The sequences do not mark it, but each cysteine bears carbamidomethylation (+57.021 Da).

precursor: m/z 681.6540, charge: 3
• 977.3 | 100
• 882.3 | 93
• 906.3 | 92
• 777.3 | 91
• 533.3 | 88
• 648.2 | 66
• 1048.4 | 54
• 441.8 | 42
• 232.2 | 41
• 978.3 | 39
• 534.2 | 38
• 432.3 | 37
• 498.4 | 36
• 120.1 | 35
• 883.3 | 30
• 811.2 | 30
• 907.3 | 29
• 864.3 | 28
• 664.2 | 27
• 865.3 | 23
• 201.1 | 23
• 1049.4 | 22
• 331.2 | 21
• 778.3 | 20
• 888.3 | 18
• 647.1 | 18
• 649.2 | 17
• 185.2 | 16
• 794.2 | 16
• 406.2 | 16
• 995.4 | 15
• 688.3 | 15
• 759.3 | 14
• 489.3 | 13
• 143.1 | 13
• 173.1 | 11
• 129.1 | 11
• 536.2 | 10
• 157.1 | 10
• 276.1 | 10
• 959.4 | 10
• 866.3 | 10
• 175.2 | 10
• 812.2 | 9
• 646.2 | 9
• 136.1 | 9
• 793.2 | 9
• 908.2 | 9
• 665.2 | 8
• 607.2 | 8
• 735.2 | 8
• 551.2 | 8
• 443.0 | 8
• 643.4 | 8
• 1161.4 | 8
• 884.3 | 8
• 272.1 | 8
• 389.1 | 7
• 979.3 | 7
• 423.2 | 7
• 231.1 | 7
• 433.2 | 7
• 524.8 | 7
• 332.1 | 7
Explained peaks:
m/z 120.1: immonium F
m/z 175.2: y1
m/z 232.2: y2
m/z 276.1: b2
m/z 331.2: y3
m/z 389.1: y7 2+
m/z 406.2: b6 2+
m/z 432.3: y4
m/z 433.2: y4 M+1
m/z 441.8: b7 2+
m/z 489.3: y9 2+
m/z 498.4: b8 2+
m/z 533.3: y5
m/z 534.2: y5 M+1
m/z 551.2: b4
m/z 646.2: b5-H2O
m/z 647.1: b5-NH3
m/z 648.2: y6
m/z 649.2: y6 M+1
m/z 664.2: b5
m/z 665.2: b5 M+1
m/z 759.3: y7-H2O
m/z 777.3: y7
m/z 778.3: y7 M+1
m/z 793.2: b6-H2O
m/z 794.2: b6-NH3
m/z 811.2: b6
m/z 812.2: b6 M+1
m/z 864.3: b7-H2O
m/z 882.3: b7
m/z 883.3: b7 M+1
m/z 888.3: y8-H2O
m/z 906.3: y8
m/z 907.3: y8 M+1
m/z 959.4: y9-H2O
m/z 977.3: y9
m/z 978.3: y9 M+1
m/z 995.4: b8
m/z 1048.4: y10
m/z 1049.4: y10 M+1
m/z 1161.4: y11
Interpretation: QFCDLFALAAEEDTTVGR
Chance of being right: 0.99
Modified residues: only the fixed ones
Calculated monoisotopic mass: 2041.9415 Da
Mass error: -0.7 ppm
Share of listed intensity explained: 84%
From protein: Integrator complex subunit 3 (IntS3, Q7PLS8)
Location: 986-1003
Observed mass: 2041.940 Da
Order not fixed by the main ion series: Q1-F2, C3-D4

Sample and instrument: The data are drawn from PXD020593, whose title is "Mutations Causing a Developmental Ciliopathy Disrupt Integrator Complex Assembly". Organisms in this study: Drosophila melanogaster and Homo sapiens. Cleaved with trypsin. Instrument: Orbitrap Fusion. Fragment m/z values are accurate only to about 0.5.